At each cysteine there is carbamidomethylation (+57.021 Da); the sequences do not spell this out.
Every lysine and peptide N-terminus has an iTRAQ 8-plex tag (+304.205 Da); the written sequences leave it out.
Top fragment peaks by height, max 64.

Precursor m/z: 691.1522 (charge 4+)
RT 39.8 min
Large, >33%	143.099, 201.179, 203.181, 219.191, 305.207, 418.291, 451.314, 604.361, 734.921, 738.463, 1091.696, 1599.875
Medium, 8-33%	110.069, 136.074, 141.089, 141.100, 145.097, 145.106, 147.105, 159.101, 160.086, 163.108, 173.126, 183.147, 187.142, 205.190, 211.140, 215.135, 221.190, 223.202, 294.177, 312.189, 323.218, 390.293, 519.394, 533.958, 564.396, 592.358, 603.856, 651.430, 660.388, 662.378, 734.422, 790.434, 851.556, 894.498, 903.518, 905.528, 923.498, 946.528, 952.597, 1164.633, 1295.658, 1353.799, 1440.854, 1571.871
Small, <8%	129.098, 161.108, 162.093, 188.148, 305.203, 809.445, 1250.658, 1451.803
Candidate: LQGGKDFNMPLTISSLK
Certainty: secure, 99%
Modifications: only the fixed ones
Elemental formula: C103[13C]21H209N30[15N]3O34S
Theoretical neutral mass: 2760.5976 Da
Precursor mass error: -6.5 ppm
Matched intensity: 38%
Bond coverage: 11 of 16
Order not shown by the fragments: Q2-G4, K5-D6, F7-N8, P10-L11
Labelled peaks:
451.314 y1
564.396 y2
651.430 y3
738.463 y4
851.556 y5
952.597 y6
418.291 b1
660.388 b4
604.361 b6(2+)
734.921 b8(2+)
1599.875 b9
905.528 b11(2+)
1451.803 b8-17
390.293 a1
1571.871 a9
312.189 int. PLT
662.378 int. GGKD
809.445 int. KDFN

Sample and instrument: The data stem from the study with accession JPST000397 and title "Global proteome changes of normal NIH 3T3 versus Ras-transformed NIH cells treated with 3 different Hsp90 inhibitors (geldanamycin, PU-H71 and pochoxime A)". Taxon: Mus musculus. Recorded for this sample: material: cultured fibroblast cells; time: 24 h treatment; medium: DMEM with 10% fetal bovine serum; mixed in run: normal NIH-3T3 and Ras-transformed NIH-3T3 cells treated with vehicle (DMSO), geldanamycin, PU-H71 or pochoxime A. The digestion used trypsin. The instrument used was TripleTOF 5600.